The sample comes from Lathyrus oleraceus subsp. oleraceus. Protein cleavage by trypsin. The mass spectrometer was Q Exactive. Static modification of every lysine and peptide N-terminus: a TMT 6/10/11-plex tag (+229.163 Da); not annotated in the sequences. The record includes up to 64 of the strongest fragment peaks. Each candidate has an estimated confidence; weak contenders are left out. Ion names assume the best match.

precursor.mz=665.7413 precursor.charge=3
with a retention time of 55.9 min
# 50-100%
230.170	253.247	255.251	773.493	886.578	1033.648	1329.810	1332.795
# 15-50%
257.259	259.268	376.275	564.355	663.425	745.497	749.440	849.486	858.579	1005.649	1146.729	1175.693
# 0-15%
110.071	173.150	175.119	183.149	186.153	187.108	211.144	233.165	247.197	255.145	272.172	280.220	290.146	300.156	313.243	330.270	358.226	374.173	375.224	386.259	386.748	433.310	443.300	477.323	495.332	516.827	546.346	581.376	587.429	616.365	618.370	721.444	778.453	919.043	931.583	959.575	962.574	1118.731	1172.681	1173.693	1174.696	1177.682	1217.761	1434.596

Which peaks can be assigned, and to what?
187.108 internal-VS, 230.170 tag ion, 300.156 internal-GEI, 376.275 y1, 477.323 y2, 546.346 y3-H2O, 564.355 y3, 587.429 b1, 663.425 y4, 745.497 a3, 773.493 b3, 778.453 y5, 849.486 y6, 858.579 a4, 886.578 b4, 962.574 y7, 1005.649 a5, 1033.648 b5, 1118.731 a6, 1146.729 b6, 1217.761 b7, 1332.795 b8

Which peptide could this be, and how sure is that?
KGEIFLADVSTK 0.99

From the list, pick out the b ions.
b1, b3, b4, b5, b6, b7 and b8.

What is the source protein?
Uncharacterized protein (KIW84_043896, A0A9D4XIS5, Pisum sativum), residues 48 to 59.

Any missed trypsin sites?
The enzyme failed to cut after K1, giving a count of 1.